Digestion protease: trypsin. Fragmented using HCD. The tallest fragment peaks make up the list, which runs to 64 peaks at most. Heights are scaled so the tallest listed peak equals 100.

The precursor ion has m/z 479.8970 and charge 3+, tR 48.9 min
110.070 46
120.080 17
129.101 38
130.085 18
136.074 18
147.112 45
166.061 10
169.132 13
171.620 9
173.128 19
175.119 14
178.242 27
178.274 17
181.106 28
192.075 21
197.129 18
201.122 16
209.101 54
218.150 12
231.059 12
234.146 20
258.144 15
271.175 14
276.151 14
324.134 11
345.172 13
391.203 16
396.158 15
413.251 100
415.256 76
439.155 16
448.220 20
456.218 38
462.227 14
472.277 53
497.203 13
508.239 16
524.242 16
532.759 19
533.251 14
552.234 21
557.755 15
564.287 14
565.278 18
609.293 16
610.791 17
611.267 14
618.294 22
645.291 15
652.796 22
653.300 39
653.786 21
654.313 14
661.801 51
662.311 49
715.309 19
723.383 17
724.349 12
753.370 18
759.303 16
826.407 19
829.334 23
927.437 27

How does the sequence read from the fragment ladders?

With m/z 479.8970 and charge 3+, the precursor has a neutral mass of 1436.669 Da.

The y ions, taken from the C-terminus, build up from water plus a proton (19.018):
y1 147.112: +128.094 = K
y2 276.151: +129.039 = E
y4 472.277: +196.126 = possibly P + V
y6 723.383: +251.106 = possibly H + N
The last y ion falls 714.29 short of MH+, which corresponds to residues left unassigned

b series, reading in from the N-terminus, initial value a proton (1.007):
b2 209.101: +208.094 = possibly A + H
b3 324.134: +115.033 = D
b4 439.155: +115.021 = D
b5 552.234: +113.079 = L/I
b6 715.309: +163.075 = Y
b7 829.334: +114.025 = N

From b 829.334, y 472.277 and the neutral mass: 137.07 = H

From these steps alone: [208.094 Da]DDLYNH[196.126 Da]EK. L = Leu or Ile.

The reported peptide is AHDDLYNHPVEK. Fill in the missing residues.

The gap of 208.094 is AH, calculated 208.096.
The gap of 196.126 is PV, calculated 196.121.
Peptide mass: 1436.668 Da (calculated).

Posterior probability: 0.99
Assignments: 147.112 y1, 276.151 y2, 472.277 y4, 723.383 y6, 456.218 y11^3+, 209.101 b2, 324.134 b3, 439.155 b4, 552.234 b5, 715.309 b6, 829.334 b7, 129.101 y1-H2O, 130.085 y1-NH3, 258.144 y2-H2O, 181.106 a2, 524.242 a5, 110.070 immonium H, 136.074 immonium Y